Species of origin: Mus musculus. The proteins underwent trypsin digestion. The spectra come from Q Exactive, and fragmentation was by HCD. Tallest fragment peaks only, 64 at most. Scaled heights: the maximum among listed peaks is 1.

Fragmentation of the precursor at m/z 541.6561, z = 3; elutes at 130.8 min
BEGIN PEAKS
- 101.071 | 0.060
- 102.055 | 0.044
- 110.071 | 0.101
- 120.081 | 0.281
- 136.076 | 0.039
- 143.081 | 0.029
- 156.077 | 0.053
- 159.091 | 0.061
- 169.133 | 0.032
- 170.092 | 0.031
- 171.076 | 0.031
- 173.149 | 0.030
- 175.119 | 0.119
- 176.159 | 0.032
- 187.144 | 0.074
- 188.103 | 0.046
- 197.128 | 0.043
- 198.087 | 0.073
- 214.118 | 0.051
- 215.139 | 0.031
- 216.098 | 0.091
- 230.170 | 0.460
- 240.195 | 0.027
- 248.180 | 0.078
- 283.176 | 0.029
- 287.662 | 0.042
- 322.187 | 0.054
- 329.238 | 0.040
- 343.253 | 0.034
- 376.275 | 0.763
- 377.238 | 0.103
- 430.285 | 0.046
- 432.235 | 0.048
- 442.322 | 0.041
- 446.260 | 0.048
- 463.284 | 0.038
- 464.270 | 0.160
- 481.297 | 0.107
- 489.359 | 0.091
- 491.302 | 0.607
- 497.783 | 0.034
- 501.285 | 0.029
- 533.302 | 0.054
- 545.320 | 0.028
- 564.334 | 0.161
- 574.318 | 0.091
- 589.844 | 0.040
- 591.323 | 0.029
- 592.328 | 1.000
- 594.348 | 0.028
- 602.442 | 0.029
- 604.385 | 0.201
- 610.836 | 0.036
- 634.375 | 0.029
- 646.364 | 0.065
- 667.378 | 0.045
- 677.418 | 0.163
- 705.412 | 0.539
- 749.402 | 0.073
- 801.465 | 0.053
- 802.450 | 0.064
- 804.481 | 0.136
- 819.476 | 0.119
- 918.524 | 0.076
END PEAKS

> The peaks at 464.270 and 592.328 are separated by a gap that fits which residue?
The residue mass of glutamine (Q) is 128.059, which matches the gap of 128.058.

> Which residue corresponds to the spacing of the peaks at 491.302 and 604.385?
The difference is 113.083, which corresponds to leucine or isoleucine (L/I), residue mass 113.084.

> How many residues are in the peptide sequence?
It contains 10 residues.

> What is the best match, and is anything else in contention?
(tmt)-FSQIVNTLDK(tmt) - 0.99

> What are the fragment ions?
y1 +K(tmt) at 376.275, y2 +D at 491.302, y3 +L at 604.385, y5 +NT at 819.476, b1 +(tmt)-F at 377.238, b2 +S at 464.270, b3 +Q at 592.328, b4 +I at 705.412, b5 +V at 804.481, b6 +N at 918.524, y5-H2O at 801.465, y5-NH3 at 802.450, b2-H2O at 446.260, b3-H2O at 574.318, a3 at 564.334, a4 at 677.418, int. TL-CO at 187.144, int. SQ-CO at 188.103, int. TL-H2O at 197.128, int. SQ-H2O at 198.087, int. VN at 214.118, int. TL at 215.139, int. SQ at 216.098, imm Q at 101.071, imm F at 120.081, tag ion at 230.170